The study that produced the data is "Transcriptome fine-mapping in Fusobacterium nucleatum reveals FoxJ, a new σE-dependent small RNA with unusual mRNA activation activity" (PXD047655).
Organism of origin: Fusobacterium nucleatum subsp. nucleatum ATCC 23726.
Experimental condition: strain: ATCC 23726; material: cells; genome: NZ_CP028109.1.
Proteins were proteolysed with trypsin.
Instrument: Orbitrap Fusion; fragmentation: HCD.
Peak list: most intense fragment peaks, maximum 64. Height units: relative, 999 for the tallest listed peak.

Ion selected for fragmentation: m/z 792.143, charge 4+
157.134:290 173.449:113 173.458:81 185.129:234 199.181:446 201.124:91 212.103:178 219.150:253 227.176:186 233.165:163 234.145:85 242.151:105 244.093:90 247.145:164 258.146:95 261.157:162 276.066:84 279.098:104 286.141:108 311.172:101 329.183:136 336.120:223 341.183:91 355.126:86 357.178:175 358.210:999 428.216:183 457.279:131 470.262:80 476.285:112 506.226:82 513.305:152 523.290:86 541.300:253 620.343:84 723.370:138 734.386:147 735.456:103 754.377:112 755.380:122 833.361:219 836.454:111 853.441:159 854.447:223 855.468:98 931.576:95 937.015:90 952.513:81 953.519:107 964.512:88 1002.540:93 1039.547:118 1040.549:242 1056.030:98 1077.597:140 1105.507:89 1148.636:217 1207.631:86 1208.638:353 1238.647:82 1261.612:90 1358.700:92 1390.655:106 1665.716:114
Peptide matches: {"AIADGIIPPTINLHETEEEC[Carbamidomethyl]DLNYVPNK": "90%"}
Chemical formula: C138H217N35O48S | Matched intensity: 37% | Cleavages seen: 8 of 27
Identified fragments:
157.134 290 a2
173.449 113 none
173.458 81 none
185.129 234 b2
199.181 446 none
201.124 91 none
212.103 178 none
219.150 253 none
227.176 186 none
233.165 163 none
234.145 85 none
242.151 105 none
244.093 90 int. ADG
247.145 164 none
258.146 95 none
261.157 162 y2
276.066 84 none
279.098 104 none
286.141 108 int. DGI
311.172 101 int. VPN
329.183 136 int. TIN
336.120 223 none
341.183 91 y3-NH3
355.126 86 none
357.178 175 int. IADG
358.210 999 y3
428.216 183 b5
457.279 131 y4
470.262 80 none
476.285 112 none
506.226 82 int. DLNY
513.305 152 a6
523.290 86 b6-H2O
541.300 253 b6
620.343 84 y5
723.370 138 none
734.386 147 y6
735.456 103 none
754.377 112 none
755.380 122 none
833.361 219 none
836.454 111 none
853.441 159 none
854.447 223 none
855.468 98 none
931.576 95 none
937.015 90 none
952.513 81 none
953.519 107 none
964.512 88 none
1002.540 93 none
1039.547 118 none
1040.549 242 none
1056.030 98 none
1077.597 140 none
1105.507 89 y9-NH3
1148.636 217 none
1207.631 86 none
1208.638 353 none
1238.647 82 none
1261.612 90 none
1358.700 92 none
1390.655 106 none
1665.716 114 none